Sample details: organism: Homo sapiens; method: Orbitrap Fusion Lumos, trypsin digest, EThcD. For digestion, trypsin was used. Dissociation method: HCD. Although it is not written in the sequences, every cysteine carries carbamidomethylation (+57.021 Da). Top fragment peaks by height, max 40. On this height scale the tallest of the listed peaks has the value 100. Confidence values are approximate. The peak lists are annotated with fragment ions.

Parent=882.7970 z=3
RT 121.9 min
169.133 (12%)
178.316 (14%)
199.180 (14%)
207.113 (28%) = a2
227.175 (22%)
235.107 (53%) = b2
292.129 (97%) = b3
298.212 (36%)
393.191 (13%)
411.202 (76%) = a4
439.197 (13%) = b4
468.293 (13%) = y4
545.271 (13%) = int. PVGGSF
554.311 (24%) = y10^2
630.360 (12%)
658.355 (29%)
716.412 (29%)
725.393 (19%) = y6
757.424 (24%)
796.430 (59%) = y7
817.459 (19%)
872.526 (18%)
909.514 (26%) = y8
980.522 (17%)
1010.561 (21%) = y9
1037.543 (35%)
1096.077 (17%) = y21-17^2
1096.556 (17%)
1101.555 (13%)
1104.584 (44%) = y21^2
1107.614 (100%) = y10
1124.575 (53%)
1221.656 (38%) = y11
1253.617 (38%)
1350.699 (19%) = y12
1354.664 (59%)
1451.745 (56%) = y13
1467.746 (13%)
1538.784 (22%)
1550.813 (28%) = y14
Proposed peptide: YAGFPVGGSFLVTENPTIAEQHLAK
Certainty: tentative
Other contenders: YAGFPVGGSFLVTENPTLAEQHLAK, speculative
The I/L forms fit the peaks equally well.